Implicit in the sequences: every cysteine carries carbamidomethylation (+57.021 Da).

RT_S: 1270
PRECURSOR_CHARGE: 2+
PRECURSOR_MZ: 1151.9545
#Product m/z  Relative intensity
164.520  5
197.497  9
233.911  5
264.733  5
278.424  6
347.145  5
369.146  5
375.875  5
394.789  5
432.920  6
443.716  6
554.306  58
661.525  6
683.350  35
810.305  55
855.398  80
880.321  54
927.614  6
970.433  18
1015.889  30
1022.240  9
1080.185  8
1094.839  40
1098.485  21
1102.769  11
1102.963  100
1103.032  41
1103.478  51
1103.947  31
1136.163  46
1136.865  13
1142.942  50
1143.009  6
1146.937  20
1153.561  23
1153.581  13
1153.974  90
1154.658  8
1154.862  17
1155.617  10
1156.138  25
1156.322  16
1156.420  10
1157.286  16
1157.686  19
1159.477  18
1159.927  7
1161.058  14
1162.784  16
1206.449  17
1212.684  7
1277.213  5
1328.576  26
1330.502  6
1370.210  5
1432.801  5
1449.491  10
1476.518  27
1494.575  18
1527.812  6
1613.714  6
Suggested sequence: MREDYDS[Phospho]VEQDGDEPGPQR (very likely, 90%)
Chemical formula: C89H136N27O41PS; Calculated monoisotopic mass: 2301.8845 Da; Error: +4.3 ppm; Cleavages seen: 6 of 18; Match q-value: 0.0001; Protein match: RNA-binding protein 8A (RBM8A, Q9Y5S9); Neutral mass: 2301.894 Da
Matched peaks:
- 554.306: y5
- 683.350: y6
- 855.398: y8
- 970.433: y9
- 1098.485: y10
- 810.305: b6
- 1102.963: p-H3PO4²⁺
- 1142.942: p-H2O²⁺

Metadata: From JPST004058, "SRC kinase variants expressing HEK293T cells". The specimen is from Homo sapiens. Recorded for this sample: strain: HEK293T; material: cell lysate; extract: TiO2 phosphopeptide enrichment. Proteins were cut into peptides with trypsin.